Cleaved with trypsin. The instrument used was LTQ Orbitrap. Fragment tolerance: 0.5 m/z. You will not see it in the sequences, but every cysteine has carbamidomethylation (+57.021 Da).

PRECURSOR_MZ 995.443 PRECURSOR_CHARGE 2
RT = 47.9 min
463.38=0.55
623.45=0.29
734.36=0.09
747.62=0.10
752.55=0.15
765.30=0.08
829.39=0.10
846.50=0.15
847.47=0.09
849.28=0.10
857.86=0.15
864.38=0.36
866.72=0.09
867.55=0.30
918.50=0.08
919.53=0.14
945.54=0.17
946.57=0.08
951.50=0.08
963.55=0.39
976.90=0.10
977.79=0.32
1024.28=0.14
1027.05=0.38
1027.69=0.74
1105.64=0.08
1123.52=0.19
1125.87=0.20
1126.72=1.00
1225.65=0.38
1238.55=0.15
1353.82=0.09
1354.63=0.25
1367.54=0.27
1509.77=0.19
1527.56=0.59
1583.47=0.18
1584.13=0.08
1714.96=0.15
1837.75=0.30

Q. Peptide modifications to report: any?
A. Yep: a heavy SILAC label on K16.

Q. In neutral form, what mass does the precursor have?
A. A neutral mass of 1988.871 Da follows from (m/z − 1.00728) × 2.

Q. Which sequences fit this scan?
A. FQMTQEVVCDECPNVK(+6.02) (very strong)

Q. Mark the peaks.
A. 463.38 y4, 623.45 y5, 734.36 y6-18, 752.55 y6, 765.30 b6, 846.50 b7-18, 857.86 y14^2, 864.38 b7, 867.55 y7, 945.54 b8-18, 963.55 b8, 1027.69 y8, 1105.64 b9-18, 1123.52 b9, 1126.72 y9, 1225.65 y10, 1238.55 b10, 1354.63 y11, 1367.54 b11, 1509.77 b12-18, 1527.56 b12, 1714.96 y14, 1837.75 b15